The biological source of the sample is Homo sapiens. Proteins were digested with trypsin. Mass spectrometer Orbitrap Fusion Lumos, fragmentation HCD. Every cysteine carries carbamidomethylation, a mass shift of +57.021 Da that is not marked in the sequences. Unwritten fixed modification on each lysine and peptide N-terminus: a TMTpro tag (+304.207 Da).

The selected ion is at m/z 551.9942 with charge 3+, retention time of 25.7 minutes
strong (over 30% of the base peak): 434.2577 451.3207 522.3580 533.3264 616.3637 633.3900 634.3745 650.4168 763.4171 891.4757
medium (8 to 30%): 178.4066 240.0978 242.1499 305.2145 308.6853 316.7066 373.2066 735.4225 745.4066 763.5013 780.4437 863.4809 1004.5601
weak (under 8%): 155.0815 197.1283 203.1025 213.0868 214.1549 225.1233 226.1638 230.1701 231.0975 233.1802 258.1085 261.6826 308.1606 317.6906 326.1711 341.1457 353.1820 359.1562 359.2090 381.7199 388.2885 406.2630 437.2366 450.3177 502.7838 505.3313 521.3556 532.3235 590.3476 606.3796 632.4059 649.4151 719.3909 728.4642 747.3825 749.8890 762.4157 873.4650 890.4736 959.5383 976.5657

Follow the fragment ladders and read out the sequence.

Neutral mass 1652.961 Da (precursor m/z 551.9942, 3+).

Reading the y ions from the C-terminus, with water plus a proton (19.018) as the start:
y1 451.3207: +432.3029 = K(+304.21)
y2 522.3580: +71.0373 = A
y3 650.4168: +128.0588 = Q
y4 763.5013: +113.0845 = L/I
Final y -> MH+: 890.47 = a gap that this step does not resolve

The b series goes from the N-terminus, and its starting value is a proton (1.007):
b1 434.2577: +433.2504 = E with the terminal +304.21
b2 533.3264: +99.0687 = V
b3 634.3745: +101.0481 = T
b4 763.4171: +129.0426 = E
b5 891.4757: +128.0586 = Q
b6 1004.5601: +113.0844 = L/I
From the last b ion up to MH+ less water: 631.40 = a gap that this step does not resolve

matched_peptide = EVTEQLQAK; calculated_mass = 1652.959 Da. The steps do not tell L from I, so the letters chosen there are not shown by the ladders.

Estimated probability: 0.99
Identified fragments:
ion	m/z
internal TE-CO	203.1025
internal TE-H2O	213.0868
internal QL-CO	214.1549
y1++	226.1638
internal TE	231.0975
internal EQ-H2O	240.0978
internal QL	242.1499
internal EQ	258.1085
y2++	261.6826
tag ion	305.2145
internal TEQ-H2O	341.1457
internal TEQ	359.1562
a1+	406.2630
b1+	434.2577
y1+	451.3207
a2+	505.3313
y2+	522.3580
b2+	533.3264
a3+	606.3796
b3-H2O+	616.3637
y3-H2O+	632.4059
y3-NH3+	633.3900
b3+	634.3745
y3+	650.4168
a4+	735.4225
b4-H2O+	745.4066
b4+	763.4171
y4+	763.5013
a5+	863.4809
b5-H2O+	873.4650
b5+	891.4757
a6+	976.5657
b6+	1004.5601